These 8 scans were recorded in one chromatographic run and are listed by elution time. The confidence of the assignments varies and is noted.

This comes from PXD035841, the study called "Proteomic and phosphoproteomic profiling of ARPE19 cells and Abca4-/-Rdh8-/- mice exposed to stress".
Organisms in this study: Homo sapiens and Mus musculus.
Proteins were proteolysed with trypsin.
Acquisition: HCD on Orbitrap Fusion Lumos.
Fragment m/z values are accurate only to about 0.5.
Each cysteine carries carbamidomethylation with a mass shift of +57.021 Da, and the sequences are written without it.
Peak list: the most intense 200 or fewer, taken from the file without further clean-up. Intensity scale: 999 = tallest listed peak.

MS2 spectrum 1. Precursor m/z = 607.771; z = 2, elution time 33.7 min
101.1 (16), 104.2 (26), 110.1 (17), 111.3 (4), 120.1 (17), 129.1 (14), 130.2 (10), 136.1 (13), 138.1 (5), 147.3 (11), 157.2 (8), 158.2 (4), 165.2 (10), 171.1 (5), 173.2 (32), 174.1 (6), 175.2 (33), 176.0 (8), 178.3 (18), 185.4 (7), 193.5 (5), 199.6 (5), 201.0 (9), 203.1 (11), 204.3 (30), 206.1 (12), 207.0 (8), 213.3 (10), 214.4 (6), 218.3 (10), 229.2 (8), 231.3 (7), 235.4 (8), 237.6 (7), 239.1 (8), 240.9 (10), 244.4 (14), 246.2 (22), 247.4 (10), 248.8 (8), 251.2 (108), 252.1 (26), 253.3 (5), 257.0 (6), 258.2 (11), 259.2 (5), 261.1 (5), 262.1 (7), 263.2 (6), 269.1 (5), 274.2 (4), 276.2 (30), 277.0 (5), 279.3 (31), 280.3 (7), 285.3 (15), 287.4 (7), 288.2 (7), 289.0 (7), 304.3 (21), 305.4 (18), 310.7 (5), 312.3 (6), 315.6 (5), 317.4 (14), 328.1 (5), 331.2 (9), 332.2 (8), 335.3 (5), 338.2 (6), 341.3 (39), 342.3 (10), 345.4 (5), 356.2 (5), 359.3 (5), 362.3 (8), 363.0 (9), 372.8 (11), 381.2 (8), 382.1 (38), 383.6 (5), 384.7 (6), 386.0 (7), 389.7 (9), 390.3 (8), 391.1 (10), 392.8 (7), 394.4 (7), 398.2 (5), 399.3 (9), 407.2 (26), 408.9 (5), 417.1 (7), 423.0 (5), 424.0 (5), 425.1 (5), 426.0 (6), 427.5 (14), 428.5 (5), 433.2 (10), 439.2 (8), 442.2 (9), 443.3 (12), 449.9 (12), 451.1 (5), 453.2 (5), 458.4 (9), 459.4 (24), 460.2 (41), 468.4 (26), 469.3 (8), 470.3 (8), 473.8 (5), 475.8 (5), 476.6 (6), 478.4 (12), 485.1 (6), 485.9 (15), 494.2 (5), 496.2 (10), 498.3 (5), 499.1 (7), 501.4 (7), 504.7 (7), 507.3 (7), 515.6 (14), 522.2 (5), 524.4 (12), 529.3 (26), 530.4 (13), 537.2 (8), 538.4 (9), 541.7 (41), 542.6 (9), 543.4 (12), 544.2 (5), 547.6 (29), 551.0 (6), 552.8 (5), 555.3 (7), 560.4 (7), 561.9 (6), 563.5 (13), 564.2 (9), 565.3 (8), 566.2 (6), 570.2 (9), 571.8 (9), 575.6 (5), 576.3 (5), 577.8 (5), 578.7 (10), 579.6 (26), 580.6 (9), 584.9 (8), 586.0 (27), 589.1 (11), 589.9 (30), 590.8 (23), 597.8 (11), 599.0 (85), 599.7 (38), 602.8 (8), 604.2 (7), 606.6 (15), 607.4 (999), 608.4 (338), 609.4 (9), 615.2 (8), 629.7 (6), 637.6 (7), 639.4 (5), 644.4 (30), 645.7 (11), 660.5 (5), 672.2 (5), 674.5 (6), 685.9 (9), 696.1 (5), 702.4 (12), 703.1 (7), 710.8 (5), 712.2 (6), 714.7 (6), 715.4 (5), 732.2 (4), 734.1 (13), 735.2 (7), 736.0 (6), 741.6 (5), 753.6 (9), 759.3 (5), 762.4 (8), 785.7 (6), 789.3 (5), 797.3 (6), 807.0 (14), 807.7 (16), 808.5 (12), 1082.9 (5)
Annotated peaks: no assignments
Best hit: not identified

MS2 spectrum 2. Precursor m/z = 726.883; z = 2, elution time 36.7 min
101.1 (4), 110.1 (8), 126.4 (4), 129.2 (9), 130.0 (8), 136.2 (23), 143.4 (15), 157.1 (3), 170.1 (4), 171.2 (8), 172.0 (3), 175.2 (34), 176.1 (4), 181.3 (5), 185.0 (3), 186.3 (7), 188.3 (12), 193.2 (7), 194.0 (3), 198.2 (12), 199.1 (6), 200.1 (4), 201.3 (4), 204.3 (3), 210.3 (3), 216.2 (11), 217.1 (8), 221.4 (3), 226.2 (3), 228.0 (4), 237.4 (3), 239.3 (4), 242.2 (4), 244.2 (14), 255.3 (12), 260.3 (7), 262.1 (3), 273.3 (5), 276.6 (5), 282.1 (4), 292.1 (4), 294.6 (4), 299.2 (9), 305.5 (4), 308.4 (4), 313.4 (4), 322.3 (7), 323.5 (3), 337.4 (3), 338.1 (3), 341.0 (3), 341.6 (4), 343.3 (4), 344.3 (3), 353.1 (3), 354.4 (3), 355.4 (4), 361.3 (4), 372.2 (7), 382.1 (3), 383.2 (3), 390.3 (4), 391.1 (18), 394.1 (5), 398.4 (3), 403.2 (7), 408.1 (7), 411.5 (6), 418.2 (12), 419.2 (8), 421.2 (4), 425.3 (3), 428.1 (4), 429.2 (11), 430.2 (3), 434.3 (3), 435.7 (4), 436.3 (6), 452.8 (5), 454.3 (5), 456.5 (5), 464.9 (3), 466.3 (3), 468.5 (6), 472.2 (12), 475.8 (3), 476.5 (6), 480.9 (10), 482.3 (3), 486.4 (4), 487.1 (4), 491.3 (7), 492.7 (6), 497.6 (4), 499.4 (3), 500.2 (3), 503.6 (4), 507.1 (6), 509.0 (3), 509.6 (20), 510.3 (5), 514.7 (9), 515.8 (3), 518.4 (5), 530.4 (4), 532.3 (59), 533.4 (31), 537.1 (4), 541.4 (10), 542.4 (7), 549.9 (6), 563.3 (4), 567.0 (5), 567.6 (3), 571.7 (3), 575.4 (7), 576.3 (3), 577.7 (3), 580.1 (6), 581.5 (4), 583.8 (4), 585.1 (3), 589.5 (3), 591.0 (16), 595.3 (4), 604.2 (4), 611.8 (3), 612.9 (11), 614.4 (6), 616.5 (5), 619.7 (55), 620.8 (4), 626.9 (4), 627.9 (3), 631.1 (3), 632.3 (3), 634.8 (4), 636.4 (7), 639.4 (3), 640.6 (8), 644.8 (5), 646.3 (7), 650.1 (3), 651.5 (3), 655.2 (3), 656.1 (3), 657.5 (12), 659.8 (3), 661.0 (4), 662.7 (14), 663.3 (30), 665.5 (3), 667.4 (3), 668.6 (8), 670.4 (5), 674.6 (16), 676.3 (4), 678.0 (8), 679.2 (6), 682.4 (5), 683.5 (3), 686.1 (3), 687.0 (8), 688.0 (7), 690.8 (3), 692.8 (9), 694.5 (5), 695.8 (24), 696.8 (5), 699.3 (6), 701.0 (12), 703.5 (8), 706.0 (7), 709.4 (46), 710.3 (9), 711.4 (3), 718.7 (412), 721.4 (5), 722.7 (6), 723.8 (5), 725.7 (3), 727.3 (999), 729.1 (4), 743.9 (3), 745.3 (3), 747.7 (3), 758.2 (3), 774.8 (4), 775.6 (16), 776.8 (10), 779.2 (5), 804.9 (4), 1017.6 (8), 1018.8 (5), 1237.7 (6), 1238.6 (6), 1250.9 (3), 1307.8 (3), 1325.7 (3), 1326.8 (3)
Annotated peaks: no assignments
Best hit: unidentified

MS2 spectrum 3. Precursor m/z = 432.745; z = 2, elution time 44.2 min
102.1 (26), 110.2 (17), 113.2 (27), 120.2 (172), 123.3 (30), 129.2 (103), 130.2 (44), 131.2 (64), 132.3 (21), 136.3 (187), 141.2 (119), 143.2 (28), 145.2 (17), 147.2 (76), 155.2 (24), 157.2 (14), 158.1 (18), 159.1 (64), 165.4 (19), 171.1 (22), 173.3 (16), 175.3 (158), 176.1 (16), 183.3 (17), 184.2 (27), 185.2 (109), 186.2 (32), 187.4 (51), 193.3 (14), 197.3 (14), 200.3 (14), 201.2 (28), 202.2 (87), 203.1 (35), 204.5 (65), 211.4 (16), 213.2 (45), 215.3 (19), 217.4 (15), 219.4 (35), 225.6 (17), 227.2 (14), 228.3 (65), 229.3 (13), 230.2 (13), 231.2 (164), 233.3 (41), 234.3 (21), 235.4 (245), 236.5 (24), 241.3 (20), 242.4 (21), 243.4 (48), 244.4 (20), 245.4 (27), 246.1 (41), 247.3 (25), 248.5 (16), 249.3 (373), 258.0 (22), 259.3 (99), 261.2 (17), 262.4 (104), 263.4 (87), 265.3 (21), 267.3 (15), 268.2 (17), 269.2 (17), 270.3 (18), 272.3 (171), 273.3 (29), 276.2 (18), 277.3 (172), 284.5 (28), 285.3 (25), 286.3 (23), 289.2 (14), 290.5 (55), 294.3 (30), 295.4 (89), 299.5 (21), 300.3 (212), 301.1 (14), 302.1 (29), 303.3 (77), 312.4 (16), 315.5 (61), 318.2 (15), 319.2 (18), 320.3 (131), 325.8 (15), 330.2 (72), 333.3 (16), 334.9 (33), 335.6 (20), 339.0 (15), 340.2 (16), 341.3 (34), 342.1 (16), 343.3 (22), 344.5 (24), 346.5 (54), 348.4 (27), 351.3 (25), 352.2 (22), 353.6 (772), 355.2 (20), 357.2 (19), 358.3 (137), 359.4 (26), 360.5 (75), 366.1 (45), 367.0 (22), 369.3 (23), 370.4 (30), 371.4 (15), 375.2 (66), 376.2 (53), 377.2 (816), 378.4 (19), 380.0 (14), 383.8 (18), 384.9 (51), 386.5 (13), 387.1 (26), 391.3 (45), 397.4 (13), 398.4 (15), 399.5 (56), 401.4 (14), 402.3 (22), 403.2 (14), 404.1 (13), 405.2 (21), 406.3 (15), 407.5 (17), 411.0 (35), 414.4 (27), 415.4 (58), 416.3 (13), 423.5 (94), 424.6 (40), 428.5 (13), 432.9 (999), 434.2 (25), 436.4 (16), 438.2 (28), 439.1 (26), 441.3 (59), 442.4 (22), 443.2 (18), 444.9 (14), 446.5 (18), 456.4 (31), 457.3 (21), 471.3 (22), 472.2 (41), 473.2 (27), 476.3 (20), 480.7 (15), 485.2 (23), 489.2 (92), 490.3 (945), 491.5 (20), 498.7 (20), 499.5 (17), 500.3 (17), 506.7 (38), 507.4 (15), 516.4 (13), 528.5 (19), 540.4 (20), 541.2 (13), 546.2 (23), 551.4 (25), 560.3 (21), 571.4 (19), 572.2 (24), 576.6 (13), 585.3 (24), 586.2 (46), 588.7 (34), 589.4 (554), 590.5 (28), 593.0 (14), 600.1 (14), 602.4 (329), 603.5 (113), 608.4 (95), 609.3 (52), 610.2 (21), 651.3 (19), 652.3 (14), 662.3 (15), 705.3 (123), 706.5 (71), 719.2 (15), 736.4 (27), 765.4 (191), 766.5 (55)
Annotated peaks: y1-H2O (129.2), Imm-Y (136.3), y1 (147.2), a2 (235.4), y2 (262.4), b3-H2O or y3-NH3 (358.3), y3 (375.2), y4 (489.2), b4 (490.3), b4 M+1 (491.5), y5 (602.4), y6 (765.4), y6 M+1 (766.5)
Best hit: VYINLDK (70%) / none of these (30%)

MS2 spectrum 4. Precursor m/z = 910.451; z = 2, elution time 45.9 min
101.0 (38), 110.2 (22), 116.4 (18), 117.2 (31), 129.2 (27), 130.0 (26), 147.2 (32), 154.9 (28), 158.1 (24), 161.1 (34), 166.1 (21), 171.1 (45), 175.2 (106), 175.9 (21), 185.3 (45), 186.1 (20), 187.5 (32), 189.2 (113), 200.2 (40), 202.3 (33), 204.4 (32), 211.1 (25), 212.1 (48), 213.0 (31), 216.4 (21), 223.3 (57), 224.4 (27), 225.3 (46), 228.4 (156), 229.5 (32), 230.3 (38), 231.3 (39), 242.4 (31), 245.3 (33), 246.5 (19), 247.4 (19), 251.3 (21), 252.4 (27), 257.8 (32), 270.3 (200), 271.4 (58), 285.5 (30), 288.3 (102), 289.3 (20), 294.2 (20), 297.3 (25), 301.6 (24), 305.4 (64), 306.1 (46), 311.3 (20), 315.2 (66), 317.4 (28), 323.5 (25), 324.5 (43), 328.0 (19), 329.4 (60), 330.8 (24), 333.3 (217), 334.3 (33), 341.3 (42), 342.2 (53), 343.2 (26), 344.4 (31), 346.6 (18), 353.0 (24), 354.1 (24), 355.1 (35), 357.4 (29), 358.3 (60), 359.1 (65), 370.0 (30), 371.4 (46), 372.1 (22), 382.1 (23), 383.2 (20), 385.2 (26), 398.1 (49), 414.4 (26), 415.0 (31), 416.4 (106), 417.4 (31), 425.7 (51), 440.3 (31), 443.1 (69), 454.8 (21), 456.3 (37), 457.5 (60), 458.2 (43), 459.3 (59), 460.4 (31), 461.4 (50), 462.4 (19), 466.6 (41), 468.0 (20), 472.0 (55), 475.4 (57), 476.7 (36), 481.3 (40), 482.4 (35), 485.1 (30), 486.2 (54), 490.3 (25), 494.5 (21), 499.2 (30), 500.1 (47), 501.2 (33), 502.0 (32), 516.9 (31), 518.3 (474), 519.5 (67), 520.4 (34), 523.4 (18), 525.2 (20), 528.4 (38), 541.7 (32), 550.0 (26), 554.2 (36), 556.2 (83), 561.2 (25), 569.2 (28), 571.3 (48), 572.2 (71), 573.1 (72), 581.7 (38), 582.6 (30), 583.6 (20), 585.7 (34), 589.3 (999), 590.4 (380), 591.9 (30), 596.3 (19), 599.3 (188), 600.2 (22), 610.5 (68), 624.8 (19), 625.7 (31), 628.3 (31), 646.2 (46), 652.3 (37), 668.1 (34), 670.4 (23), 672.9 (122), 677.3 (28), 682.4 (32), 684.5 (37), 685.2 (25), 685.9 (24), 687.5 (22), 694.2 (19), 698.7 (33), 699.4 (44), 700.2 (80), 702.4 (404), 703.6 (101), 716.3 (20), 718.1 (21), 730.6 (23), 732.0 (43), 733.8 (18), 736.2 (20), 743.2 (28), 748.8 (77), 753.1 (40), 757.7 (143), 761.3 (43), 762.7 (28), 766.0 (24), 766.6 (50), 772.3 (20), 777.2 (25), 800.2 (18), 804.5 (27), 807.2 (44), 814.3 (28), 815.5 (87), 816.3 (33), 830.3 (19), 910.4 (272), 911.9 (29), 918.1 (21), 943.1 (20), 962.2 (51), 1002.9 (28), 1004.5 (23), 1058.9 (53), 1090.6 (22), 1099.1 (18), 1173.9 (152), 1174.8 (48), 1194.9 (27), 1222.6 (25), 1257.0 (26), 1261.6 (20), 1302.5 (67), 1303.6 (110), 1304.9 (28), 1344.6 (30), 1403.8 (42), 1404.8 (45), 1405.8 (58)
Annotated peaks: y1 (175.2), b2 (189.2), y2-H2O (228.4), b3-H2O (270.3), b3 (288.3), y3 (333.3), b4 (416.4), b4 M+1 (417.4), y4 (461.4), y4 M+1 (462.4), y5 (518.3), y6 (589.3), y6 M+1 (590.4), y7 (702.4), y7 M+1 (703.6), y14-H2O(2+) (757.7), b7 (761.3), y8 (815.5), b9 (1004.5), y11 (1173.9), y11 M+1 (1174.8), y13 (1403.8), y13 M+1 (1404.8)
Best hit: TSVQTEDDQLIAGQSAR isolated at M+1 (90%)
PTMs: none
Calculated monoisotopic mass: 1817.8755 Da
Backbone bonds with an ion: 12 of 16

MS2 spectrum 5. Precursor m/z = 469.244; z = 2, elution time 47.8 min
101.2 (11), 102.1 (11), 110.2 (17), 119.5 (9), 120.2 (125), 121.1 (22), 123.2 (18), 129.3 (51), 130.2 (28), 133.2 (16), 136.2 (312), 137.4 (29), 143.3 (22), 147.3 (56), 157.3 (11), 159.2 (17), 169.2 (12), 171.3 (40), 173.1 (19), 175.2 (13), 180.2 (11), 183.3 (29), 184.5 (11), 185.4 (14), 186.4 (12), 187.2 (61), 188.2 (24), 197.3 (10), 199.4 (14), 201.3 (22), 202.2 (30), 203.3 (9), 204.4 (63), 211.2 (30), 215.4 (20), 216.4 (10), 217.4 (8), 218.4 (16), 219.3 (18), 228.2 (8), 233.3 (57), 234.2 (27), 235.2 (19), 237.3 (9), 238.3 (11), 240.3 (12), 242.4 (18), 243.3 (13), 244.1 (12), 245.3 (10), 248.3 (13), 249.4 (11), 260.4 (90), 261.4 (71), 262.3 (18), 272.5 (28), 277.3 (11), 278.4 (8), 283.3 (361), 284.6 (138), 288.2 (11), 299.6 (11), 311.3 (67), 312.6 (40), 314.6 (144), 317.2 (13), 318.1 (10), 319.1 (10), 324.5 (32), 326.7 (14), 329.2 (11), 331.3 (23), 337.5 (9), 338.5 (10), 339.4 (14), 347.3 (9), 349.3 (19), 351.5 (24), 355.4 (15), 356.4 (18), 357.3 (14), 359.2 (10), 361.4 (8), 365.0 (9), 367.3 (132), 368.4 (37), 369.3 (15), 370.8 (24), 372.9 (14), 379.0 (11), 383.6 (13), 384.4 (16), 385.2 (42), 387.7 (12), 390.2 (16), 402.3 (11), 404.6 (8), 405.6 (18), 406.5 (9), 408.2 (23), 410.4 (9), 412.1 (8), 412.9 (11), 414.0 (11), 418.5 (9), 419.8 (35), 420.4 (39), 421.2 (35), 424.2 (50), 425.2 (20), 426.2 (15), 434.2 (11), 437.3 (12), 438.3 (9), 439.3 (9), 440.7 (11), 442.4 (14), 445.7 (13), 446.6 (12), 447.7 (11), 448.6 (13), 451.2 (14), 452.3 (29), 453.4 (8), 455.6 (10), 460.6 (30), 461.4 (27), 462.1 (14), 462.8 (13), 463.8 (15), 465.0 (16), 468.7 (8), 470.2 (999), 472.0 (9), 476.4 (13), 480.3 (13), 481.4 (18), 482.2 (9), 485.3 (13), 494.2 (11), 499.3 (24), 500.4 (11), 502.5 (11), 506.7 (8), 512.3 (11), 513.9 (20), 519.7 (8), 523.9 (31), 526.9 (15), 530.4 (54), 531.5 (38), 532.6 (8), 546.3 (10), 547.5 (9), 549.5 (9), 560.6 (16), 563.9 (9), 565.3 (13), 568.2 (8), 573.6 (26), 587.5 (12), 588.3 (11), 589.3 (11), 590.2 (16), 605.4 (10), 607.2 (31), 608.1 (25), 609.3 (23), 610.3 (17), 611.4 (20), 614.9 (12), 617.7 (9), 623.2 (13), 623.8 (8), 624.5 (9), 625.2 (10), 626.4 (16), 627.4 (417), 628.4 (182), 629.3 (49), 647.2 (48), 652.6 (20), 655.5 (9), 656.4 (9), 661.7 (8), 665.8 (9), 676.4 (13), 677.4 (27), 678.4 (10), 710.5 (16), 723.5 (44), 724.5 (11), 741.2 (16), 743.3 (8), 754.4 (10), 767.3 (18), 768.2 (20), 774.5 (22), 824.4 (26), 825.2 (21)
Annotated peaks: Imm-F (120.2), y1 (147.3), b2 (171.3)
Best hit: LGCFEIAK (85%) / none of these (15%)
PTMs: only the fixed ones
Calculated monoisotopic mass: 936.4739 Da
Backbone bonds with an ion: 2 of 7

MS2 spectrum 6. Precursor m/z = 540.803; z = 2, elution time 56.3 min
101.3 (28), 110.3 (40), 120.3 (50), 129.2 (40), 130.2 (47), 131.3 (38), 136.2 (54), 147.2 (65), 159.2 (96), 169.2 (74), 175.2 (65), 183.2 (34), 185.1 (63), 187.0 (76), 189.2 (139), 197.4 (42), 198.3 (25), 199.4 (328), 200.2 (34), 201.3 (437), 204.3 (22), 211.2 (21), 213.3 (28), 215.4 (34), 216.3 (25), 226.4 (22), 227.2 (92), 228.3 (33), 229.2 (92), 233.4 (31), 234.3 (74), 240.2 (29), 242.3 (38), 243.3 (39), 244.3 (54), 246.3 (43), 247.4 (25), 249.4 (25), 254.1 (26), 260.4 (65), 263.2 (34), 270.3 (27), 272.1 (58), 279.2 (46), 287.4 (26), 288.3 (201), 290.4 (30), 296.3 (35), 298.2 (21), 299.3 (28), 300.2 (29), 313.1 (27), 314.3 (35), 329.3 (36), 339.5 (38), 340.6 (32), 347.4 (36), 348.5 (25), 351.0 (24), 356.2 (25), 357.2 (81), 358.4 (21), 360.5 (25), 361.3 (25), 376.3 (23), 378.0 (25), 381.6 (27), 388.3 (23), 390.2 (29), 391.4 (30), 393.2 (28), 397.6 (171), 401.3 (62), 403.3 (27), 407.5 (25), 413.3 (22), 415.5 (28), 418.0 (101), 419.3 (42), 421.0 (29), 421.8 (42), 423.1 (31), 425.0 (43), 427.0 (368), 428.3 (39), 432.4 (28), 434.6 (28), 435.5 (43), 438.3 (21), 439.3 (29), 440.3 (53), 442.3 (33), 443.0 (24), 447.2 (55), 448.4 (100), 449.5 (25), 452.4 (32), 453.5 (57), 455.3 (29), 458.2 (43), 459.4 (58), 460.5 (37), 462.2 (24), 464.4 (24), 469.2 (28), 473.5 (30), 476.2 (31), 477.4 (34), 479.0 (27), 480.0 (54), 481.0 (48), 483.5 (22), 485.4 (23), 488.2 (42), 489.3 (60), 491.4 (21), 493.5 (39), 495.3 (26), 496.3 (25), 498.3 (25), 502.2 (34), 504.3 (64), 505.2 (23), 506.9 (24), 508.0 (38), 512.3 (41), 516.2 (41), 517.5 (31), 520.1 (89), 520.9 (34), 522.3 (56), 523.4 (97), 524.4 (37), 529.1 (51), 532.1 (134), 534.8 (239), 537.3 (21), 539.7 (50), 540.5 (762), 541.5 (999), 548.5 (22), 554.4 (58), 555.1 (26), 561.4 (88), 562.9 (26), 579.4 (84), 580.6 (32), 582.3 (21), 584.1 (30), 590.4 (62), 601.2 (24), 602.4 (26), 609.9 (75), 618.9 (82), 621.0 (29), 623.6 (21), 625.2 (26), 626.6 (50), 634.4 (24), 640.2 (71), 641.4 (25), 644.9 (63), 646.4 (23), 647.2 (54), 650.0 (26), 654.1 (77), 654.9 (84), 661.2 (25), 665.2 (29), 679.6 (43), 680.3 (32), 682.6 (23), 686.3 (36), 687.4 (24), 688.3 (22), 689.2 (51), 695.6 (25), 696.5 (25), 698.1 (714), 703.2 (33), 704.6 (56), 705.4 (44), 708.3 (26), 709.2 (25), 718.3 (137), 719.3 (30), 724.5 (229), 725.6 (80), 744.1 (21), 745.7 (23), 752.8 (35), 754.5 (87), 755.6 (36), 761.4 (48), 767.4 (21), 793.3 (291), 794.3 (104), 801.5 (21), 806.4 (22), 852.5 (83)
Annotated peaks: y1 (147.2), a2 (201.3), b2 (229.2), y2 (234.3), b3 (357.2), b3 M+1 (358.4), y7(2+) (427.0), y4 (448.4), y4 M+1 (449.5), precursor-H2O(2+) (532.1), y5 (561.4), y6 (724.5), y6 M+1 (725.6), y7 (852.5)
Best hit: DLQYITISK (90%)
PTMs: none
Calculated monoisotopic mass: 1079.5863 Da
Backbone bonds with an ion: 6 of 8

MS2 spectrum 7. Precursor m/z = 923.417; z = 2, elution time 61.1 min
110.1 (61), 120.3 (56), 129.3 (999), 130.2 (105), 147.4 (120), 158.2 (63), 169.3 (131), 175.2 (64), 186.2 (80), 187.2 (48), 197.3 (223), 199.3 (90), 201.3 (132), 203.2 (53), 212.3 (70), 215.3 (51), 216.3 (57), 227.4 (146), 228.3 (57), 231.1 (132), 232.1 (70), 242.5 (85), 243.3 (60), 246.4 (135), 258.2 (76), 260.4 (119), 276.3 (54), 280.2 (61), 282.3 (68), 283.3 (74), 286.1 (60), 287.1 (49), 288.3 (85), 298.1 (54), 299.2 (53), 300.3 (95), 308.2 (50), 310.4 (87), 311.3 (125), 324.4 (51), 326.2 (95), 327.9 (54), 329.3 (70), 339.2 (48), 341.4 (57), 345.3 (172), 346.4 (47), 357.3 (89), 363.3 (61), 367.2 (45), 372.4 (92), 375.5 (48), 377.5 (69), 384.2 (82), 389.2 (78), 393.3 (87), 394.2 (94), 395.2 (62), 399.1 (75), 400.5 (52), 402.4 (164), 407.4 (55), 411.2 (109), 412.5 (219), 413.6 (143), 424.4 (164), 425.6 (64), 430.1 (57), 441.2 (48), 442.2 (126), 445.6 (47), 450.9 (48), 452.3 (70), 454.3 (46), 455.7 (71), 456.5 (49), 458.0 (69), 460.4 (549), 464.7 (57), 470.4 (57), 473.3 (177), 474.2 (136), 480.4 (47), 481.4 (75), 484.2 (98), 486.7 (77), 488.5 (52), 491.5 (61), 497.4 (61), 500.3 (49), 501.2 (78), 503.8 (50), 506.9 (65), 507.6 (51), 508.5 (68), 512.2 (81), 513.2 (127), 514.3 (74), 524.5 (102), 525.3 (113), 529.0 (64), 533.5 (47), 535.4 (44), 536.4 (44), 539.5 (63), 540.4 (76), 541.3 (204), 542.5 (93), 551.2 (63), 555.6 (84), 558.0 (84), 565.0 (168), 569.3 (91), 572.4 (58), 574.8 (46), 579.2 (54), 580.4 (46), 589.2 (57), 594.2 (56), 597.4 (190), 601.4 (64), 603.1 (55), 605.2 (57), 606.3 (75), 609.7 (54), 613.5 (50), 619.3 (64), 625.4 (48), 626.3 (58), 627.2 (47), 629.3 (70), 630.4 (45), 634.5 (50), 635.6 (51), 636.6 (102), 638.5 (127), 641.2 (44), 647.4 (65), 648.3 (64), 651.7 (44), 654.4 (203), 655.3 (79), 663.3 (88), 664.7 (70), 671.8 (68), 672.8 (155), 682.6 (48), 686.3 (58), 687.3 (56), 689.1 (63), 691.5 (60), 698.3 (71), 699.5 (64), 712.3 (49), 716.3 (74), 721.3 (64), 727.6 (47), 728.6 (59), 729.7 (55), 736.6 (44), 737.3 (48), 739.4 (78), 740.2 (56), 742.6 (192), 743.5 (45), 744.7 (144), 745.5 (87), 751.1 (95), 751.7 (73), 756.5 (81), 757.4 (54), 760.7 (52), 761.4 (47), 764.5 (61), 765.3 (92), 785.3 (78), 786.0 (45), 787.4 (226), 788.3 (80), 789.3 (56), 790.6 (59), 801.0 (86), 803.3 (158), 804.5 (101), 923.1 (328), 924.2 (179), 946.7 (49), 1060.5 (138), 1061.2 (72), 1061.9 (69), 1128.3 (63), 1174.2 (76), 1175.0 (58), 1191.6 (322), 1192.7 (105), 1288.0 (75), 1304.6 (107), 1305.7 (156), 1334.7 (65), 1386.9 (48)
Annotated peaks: Imm-H (110.1), y1-H2O (129.3), y1 (147.4), a2 (169.3), b2 (197.3), y2 (276.3), b3-H2O (308.2), b3 (326.2), y3-H2O (345.3), y3 (363.3), y4-H2O (442.2), y4 (460.4), b4 (512.2), y5 (597.4), b5-H2O (654.4), b5-H2O M+1 (655.3), y10 (1334.7)
Best hit: VPEWCLDYWHPSEK (98%)
PTMs: only the fixed ones
Calculated monoisotopic mass: 1844.8192 Da
Backbone bonds with an ion: 8 of 13

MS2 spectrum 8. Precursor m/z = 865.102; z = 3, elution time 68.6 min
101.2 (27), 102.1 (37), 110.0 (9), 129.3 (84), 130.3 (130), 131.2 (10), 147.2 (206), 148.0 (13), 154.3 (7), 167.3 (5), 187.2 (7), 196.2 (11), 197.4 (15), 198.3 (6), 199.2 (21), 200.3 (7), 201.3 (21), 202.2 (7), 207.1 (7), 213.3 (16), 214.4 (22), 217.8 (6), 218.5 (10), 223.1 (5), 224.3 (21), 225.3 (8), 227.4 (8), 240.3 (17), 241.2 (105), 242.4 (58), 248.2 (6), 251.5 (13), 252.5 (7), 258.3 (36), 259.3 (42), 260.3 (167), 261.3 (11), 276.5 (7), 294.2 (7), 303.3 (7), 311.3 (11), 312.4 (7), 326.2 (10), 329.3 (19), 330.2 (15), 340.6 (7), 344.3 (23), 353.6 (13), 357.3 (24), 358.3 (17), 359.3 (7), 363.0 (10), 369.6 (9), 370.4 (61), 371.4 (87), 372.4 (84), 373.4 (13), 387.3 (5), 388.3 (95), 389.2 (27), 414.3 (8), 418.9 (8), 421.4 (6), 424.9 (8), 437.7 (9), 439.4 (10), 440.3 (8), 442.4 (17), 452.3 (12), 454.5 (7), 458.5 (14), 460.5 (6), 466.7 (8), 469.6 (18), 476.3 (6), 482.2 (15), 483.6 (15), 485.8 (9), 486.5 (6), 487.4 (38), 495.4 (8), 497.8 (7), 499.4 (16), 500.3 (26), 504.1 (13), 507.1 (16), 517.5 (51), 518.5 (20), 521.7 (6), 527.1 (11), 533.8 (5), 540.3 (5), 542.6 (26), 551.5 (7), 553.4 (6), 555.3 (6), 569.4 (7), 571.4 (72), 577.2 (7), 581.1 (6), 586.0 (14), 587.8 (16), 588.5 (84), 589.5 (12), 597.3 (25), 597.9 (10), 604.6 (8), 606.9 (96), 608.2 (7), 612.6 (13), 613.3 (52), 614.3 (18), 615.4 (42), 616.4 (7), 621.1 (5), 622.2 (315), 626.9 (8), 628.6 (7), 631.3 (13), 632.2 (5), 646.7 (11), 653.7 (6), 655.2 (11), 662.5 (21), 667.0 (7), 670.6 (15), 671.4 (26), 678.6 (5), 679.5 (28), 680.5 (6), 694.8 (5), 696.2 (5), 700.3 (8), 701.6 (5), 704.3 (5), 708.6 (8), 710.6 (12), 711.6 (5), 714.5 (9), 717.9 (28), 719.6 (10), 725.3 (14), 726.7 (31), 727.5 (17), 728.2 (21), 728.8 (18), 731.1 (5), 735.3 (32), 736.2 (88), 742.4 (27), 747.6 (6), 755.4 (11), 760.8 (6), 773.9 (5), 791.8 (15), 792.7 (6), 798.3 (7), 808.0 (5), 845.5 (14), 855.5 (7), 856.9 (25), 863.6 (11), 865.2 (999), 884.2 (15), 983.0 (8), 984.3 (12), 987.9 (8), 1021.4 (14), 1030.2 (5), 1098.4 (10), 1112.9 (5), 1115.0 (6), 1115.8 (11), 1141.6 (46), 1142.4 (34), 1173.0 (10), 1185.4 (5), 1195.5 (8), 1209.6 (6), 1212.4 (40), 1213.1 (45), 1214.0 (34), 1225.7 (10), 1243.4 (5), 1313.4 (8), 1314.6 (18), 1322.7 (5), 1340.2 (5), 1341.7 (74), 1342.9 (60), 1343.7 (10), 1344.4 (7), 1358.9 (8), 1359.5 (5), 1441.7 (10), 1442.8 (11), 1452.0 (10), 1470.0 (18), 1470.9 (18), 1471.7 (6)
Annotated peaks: no assignments
Best hit: no reliable match